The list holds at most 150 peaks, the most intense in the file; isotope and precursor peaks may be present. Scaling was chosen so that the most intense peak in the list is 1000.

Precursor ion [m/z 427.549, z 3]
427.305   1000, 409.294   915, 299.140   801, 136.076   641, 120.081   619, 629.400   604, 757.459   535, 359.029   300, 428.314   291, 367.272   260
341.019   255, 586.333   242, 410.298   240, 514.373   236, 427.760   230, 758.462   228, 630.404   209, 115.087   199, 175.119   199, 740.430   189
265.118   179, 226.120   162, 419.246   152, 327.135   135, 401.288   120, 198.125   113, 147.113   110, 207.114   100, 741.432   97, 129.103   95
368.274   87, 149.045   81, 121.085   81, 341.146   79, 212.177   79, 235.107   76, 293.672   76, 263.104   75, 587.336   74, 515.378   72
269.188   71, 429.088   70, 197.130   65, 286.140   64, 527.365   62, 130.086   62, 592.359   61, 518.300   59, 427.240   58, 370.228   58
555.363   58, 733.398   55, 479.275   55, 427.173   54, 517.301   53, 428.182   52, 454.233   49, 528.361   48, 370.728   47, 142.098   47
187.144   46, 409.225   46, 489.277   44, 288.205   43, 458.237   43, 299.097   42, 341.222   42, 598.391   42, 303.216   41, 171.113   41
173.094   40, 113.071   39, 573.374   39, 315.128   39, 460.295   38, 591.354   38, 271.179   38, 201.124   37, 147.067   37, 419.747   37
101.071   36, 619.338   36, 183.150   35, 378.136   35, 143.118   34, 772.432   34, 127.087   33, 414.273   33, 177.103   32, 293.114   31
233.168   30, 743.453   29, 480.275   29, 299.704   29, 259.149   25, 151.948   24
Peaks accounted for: 120.081 = immonium F, 121.085 = immonium F+i, 129.103 = y1-H2O, 130.086 = y1-NH3, 143.118 = a2, 147.113 = y1, 171.113 = b2, 286.140 = b3, 293.672 = y5²⁺, 303.216 = y2, 489.277 = y4, 586.333 = y5, 587.336 = y5+i, 733.398 = y6
Rank 1: LGDFDFPADRK (highly likely, 90%)
PTMs: none; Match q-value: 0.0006; Precursor neutral mass: 1279.625 Da

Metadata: Organism(s): Saccharomyces cerevisiae. Sample conditions: material: mitochondria; genotype: wild type; method: Orbitrap Exploris 480, DDA positive mode. Proteins were subjected to digestion with trypsin. Spectra were acquired by HCD fragmentation.